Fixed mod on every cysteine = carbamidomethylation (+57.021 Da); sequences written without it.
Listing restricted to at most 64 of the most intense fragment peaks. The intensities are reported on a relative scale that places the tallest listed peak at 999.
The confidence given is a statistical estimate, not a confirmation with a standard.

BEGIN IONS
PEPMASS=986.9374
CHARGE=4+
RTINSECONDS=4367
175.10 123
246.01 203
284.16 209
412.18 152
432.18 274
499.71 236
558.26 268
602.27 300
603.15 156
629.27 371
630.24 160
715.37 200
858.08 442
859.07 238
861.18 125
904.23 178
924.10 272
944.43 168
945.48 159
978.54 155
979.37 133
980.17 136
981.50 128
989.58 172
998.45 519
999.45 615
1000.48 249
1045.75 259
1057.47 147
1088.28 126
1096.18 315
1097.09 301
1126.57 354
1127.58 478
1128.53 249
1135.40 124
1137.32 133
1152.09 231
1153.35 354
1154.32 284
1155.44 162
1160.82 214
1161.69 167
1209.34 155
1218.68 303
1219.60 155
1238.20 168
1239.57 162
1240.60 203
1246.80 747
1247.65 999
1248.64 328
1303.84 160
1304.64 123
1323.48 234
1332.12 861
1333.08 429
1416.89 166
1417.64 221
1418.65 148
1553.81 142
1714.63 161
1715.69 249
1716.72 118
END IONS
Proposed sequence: [+42.0106]-MMNNSGYSDAGLGLGDETDEMPSTEKDLAEDAPWKK
Assignment confidence: 90%
Protein: Filamin-C (FLNC, Q14315)
Labelled peaks:
mz,ion
1246.80,y(22)(2+)
858.08,y(15)(2+)
629.27,y(5)
1153.35,b(11)-17
1096.18,y(19)(2+)
602.27,b(5)-18
1154.32,b(11)-17 iso1
558.26,y(4)
1045.75,y(18)(2+)
1323.48,b(13)-17 or b(25)(2+)
1160.82,y(20)(2+)
715.37,y(12)(2+)
944.43,y(8)
1416.89,y(26)(2+)
1714.63,y(15)
630.24,y(5) iso1
603.15,b(5)-18 iso1
1057.47,y(9)

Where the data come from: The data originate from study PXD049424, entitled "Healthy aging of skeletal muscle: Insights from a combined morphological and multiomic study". The sample was taken from Homo sapiens. Proteins were proteolysed with trypsin. Mass spectrometer Orbitrap Fusion Lumos, fragmentation HCD. MS2 resolution: low (0.5 m/z tolerance).